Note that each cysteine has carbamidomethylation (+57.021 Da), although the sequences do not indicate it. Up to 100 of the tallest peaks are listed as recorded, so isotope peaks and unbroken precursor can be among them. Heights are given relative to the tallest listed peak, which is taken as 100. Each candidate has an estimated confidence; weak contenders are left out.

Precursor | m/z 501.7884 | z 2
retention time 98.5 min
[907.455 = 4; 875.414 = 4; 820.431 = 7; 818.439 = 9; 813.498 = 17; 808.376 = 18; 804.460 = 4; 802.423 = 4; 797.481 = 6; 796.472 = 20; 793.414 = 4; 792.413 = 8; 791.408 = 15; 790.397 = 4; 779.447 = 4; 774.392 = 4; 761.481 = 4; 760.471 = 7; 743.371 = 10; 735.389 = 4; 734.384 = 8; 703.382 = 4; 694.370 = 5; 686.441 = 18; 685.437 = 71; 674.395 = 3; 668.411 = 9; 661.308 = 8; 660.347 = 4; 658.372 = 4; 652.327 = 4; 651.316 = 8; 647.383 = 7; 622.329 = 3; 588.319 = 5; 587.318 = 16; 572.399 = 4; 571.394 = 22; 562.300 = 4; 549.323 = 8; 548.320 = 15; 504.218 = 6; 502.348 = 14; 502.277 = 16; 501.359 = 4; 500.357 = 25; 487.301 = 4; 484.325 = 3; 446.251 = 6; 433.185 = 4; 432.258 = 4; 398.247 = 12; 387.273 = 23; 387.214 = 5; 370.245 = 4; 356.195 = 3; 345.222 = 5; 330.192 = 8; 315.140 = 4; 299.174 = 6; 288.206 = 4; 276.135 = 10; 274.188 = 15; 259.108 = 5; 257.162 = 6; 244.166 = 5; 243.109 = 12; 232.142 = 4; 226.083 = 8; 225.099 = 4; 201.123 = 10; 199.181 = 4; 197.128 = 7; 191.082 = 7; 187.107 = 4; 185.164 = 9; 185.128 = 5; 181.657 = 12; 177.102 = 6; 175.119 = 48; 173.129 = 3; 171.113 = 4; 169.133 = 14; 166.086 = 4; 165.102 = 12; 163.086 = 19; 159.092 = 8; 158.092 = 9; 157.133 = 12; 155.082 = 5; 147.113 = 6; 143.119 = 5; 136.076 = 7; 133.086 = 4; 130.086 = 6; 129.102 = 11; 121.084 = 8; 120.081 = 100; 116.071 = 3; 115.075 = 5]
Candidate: NQIVPYLR
Chance of being right: 90%
Modifications: none
Error: -3.6 ppm
Backbone bonds with an ion: 5 of 7
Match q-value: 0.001
Protein match: Putative peptidoglycan hydrolase Rv2525c (Rv2525c, I6XEI5)
Position in protein: 154-161
Organism: Mycobacterium tuberculosis
Residues the ladder does not order: N1-Q2, P5-Y6
Peaks accounted for: Imm-Y = 136.076; y1-NH3 = 158.092; y1 = 175.119; b2-H2O = 225.099; b2-NH3 = 226.083; b2 = 243.109; y2 = 288.206; b3 = 356.195; y4 = 548.320; y4 M+1 = 549.323; y5 = 647.383; y6 = 760.471; y6 M+1 = 761.481

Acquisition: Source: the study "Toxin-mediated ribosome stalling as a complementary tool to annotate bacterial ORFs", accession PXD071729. Origin (species): Mycobacterium tuberculosis H37Rv. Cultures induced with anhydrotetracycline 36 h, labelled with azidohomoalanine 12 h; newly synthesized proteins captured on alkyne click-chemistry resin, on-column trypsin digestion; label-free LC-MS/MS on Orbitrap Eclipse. Cleaved with trypsin. For these measurements the instrument was Orbitrap Eclipse.